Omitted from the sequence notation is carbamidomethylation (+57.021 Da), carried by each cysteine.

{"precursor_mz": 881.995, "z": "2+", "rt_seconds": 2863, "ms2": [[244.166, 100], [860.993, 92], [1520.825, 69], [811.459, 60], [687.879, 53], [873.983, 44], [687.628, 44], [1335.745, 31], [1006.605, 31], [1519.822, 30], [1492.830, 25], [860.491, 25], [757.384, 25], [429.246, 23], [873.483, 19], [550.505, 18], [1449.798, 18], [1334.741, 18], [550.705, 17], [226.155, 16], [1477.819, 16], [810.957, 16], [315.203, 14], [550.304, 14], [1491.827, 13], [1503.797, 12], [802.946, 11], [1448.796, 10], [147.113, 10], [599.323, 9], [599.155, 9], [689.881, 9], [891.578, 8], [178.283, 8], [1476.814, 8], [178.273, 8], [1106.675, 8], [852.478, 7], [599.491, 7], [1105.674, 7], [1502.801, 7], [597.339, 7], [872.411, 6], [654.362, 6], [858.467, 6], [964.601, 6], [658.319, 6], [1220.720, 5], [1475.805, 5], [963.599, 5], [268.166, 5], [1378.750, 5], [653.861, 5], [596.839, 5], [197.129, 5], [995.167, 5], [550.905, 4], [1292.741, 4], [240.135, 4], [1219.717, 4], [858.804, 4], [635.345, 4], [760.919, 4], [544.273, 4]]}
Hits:
* (+43.01)-VPVAIRVLDVNDNAPK - probable, 85%
* something unlisted - outside chance, 15%
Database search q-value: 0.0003
Neutral mass: 1761.975 Da
Assigned peaks:
y2 244.17
y12-H2O 1335.75
b9 1006.61
b14 1519.82
y7 757.38
y4 429.25
p-NH3 2+ 873.48
b12 1334.74
y2-H2O 226.16
y15 2+ 810.96
y3 315.20
a14 1491.83
b14-NH3 isotope 1503.80
b13 1448.80
y1 147.11
b8 891.58
b10 isotope 1106.68
b10 1105.67
b14-NH3 1502.80
y8 872.41
y6 658.32
b11 isotope 1220.72
internal PVA 268.17
b2 240.14
b11 1219.72
y5 544.27

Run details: The study covers Homo sapiens and Mus musculus. Sample conditions: genotype: JMJD5 wild type. The sample was digested using trypsin. Spectra were recorded on Orbitrap Fusion Lumos using HCD fragmentation.